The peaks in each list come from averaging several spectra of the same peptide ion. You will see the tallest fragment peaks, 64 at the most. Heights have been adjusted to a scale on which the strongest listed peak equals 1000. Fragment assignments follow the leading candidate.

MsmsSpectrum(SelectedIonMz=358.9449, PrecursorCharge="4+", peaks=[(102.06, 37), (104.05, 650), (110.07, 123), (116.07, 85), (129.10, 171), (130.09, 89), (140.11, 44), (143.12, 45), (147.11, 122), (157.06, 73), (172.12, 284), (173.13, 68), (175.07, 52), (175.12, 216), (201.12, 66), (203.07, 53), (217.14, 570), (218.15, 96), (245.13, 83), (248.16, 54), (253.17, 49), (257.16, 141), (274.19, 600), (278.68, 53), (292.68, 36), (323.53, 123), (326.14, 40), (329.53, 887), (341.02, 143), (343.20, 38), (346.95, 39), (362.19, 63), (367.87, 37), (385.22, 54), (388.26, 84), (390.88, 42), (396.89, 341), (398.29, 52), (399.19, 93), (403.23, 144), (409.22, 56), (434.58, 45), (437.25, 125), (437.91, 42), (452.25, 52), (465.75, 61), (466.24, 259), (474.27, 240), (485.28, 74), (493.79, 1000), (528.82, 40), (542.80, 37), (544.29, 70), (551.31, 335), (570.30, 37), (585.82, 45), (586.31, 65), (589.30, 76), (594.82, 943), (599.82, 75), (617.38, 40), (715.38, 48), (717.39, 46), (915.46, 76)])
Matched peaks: y8^2 at 493.79; y10^2 at 594.82; y8^3 at 329.53; imm. M at 104.05; y2 at 274.19; a2 at 217.14; y10^3 at 396.89; y9^2 at 551.31; y4 at 474.27; y1 at 175.12; y3 at 403.23; y2-NH3 at 257.16; y7^2 at 437.25; b2 at 245.13; y5 at 589.30; y8-NH3^2 at 485.28; internal-IS-CO at 173.13; internal-IS at 201.12; y10-NH3^2 at 586.31; y3-H2O at 385.22; internal-SD at 203.07; internal-IRK at 398.29; internal-SD-CO at 175.07; y6 at 717.39; y10-H2O^2 at 585.82; y11^3 at 434.58; imm. E at 102.06; y9^3 at 367.87; y9-NH3^2 at 542.80
Interpretation: MISDIRKDAEVR (confidence 99%)
Intensity explained: 71%
Backbone bonds with an ion: 11 of 11
Protein: Ribosome-recycling factor (frr, P0A805)
Position in protein: 1-12
Protein's organism: Escherichia coli
Residues the ladder does not order: none

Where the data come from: Species of origin: Escherichia coli. Dissociation method: HCD.